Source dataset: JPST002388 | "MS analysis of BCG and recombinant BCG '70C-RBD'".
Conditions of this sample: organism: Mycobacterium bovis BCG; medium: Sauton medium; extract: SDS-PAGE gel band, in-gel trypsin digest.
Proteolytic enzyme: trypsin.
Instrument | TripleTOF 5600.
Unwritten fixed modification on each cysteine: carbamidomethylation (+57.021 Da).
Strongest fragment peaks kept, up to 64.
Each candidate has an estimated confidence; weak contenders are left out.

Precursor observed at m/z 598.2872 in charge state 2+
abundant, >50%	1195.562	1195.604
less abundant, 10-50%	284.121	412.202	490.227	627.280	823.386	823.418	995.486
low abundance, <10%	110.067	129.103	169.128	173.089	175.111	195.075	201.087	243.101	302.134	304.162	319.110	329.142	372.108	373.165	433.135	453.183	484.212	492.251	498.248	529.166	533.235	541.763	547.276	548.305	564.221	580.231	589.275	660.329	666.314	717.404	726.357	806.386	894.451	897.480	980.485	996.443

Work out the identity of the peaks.
ion	m/z
y2 +ER	304.162
y4 +GE	490.227
y5 +H	627.280
y6 +V	726.357
y7 +P	823.418
y7++	412.202
y8 +A	894.451
y9 +T	995.486
y9++	498.248
b2 +AE	201.087
b3 +T	302.134
b4 +A	373.165
y7-NH3	806.386
b3-H2O	284.121
a2	173.089
parent-H2O++	589.275
parent	1195.562

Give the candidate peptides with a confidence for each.
AETAPVHGEER [near certain, 99%]

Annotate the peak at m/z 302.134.
m/z 302.134 is due to b3, that is, the first 3 residues (AET), charge 1+.